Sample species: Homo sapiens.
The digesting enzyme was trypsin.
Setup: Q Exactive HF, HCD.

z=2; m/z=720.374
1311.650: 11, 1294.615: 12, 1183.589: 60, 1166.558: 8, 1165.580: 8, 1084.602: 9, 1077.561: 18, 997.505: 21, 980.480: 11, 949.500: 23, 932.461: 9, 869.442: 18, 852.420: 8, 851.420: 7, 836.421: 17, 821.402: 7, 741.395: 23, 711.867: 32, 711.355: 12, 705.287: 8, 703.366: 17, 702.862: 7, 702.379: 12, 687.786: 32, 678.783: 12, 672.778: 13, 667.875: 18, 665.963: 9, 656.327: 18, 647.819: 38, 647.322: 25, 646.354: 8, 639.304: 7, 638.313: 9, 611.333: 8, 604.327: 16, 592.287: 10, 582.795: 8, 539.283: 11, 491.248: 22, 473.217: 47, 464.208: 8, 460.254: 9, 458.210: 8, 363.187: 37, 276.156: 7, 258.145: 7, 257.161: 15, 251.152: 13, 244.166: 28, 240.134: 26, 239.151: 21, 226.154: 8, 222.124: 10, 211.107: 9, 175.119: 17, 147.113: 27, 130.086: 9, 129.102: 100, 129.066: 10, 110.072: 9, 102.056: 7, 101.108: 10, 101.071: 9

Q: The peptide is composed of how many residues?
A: Its length is 11 residues.

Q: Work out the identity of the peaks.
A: 129.102: y1-18, 1183.589: y9, 647.819: y10-17^2, 363.187: y3, 711.867: parent-17^2, 147.113: y1, 240.134: b2-17, 647.322: b10^2, 741.395: y6, 949.500: b7, 491.248: y4, 239.151: b2-18, 997.505: y8, 869.442: y7, 1077.561: b8, 656.327: y10^2, 836.421: b6, 604.327: y5, 257.161: b2, 251.152: int HI, 1294.615: y10-17, 1311.650: y10, 539.283: b8^2, 980.480: y8-17, 101.108: a1, 101.071: Imm-Q, 130.086: y1-17, 638.313: b10-18^2, 110.072: Imm-H, 852.420: y7-17, 582.795: b9^2, 1166.558: y9-17, 1165.580: y9-18, 276.156: y2, 258.145: y2-18, 102.056: Imm-E

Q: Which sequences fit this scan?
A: KQWQQHIQSEK, 0.99

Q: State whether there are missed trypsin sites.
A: 1, C-terminal to K1.